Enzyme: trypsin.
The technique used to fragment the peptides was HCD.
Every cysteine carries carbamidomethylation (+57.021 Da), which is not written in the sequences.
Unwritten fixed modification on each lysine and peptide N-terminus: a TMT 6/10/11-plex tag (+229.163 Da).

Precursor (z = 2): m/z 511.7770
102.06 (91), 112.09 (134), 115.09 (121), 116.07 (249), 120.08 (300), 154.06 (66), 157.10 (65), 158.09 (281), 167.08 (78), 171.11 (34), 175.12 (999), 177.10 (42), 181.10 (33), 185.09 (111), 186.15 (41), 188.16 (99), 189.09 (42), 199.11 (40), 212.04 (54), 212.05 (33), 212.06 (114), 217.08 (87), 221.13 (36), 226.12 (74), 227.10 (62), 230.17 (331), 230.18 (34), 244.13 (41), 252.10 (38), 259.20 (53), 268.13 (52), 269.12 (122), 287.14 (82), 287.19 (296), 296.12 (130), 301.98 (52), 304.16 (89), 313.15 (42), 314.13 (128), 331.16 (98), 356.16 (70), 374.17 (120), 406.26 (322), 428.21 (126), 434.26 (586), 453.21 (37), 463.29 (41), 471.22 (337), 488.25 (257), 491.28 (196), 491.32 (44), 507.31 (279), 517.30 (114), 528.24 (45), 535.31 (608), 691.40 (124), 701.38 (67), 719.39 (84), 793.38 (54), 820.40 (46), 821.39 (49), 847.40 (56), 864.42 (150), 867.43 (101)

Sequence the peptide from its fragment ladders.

A precursor at m/z 511.7770 with charge 2+ means a neutral mass of 1021.539 Da.

y ions, from the C-terminus, starting at water plus a proton (19.018):
y1 175.12: +156.10 = R
y2 304.16: +129.04 = E
y4 488.25: +184.09 = possibly P + S (order not shown)
From the final y ion to the whole peptide (MH+): 534.30 = unidentified residues

Take a proton (1.007) as the start and read the b series from the N-terminus:
b1 287.19: +286.18 = G with the terminal +229.16
b2 434.26: +147.07 = F
b3 535.31: +101.05 = T
b5 719.39: +184.08 = possibly P + S (order not shown)
Remainder from the last b ion to MH+ minus water: 285.15 = possibly E + R, or V + W (order not shown)

Partial sequence: GFT{184.08}ER.

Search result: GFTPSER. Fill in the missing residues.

184.08 = PS (calculated 184.085)
The whole peptide comes to 1021.540 Da, against 1021.539 measured.

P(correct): 0.99
Annotation: y1 (175.12), b3 (535.31), b2 (434.26), y4-NH3 (471.22), intact tag (230.17), a2 (406.26), Imm-F (120.08), b1 (287.19), y1-NH3 (158.09), a3 (507.31), y4 (488.25), Imm-R-NH3 (112.09), int(PSE-H2O) (296.12), int(PSE) (314.13), a5 (691.40), y3-NH3 (374.17), b3-H2O (517.30), int(PS) (185.09), Imm-E (102.06), y2 (304.16), int(SE) (217.08), b5 (719.39), y2-NH3 (287.14), int(PS-H2O) (167.08), b5-H2O (701.38), int(PS-CO) (157.10), a1 (259.20), int(SE-CO) (189.09), int(TP) (199.11), int(TP-CO) (171.11), int(TP-H2O) (181.10)